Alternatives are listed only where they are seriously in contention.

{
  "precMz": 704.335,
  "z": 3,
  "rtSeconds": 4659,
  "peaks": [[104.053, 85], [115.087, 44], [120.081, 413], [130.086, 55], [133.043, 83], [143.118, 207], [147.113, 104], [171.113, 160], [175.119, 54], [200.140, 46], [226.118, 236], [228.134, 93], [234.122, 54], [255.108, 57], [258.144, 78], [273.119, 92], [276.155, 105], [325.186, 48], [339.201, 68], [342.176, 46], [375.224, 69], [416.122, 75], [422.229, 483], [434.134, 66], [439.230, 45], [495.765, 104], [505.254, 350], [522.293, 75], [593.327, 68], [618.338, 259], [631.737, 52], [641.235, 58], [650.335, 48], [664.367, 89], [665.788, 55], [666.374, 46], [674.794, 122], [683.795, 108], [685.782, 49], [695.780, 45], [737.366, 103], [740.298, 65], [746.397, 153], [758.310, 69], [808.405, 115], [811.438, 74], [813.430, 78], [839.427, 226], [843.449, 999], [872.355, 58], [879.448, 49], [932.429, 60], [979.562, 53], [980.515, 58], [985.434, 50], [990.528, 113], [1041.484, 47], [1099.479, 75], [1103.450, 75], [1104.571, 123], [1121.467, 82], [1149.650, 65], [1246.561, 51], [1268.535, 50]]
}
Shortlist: not identified

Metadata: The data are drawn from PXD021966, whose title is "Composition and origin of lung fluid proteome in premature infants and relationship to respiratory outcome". Organism(s): Homo sapiens. The sample: material: tracheal aspirate; clinical group: intubated premature infant with lung injury. The digesting enzyme was trypsin. Spectra from Q Exactive, fragmentation method HCD.